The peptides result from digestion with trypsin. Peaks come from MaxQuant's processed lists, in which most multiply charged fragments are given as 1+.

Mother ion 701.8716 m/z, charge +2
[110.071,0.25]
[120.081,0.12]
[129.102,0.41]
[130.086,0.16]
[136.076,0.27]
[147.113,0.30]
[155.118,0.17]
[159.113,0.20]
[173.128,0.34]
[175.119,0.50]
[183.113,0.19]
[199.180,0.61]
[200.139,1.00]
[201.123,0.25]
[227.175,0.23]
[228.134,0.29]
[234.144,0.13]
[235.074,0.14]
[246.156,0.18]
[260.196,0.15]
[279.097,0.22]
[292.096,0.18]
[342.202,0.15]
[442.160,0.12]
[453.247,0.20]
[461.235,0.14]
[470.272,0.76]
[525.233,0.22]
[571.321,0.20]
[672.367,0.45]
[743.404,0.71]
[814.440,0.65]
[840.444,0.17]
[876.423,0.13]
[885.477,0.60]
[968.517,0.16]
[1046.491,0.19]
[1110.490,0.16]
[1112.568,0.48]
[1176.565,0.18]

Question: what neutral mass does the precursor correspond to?
From (m/z − 1.00728) × 2 we get 1401.729 Da.

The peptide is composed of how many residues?
14 amino acid residues.

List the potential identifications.
LLGSM[Oxidation]AAATTPPTR
Probability correct: 99%
Competing matches: n/a

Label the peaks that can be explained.
175.119 y1, 199.180 a2, 227.175 b2, 235.074 int(SM[Oxidation]), 292.096 int(GSM[Oxidation]), 453.247 y4-NH3, 470.272 y4, 571.321 y5, 672.367 y6, 743.404 y7, 814.440 y8, 885.477 y9, 968.517 y10-CH4SO, 1112.568 y12-CH4SO, 1176.565 y12

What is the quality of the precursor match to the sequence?
Calculation gives m/z 701.8716, hence an error of 0.0 ppm.

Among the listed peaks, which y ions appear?
y1, y4, y5, y6, y7, y8, y9 and y12.

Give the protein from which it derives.
tRNA (32-2'-O)-methyltransferase regulator THADA (LOC118267903, A0A9R0DP01, Spodoptera frugiperda), residues 1023 to 1036 (not unique: other genes encoding it, 1).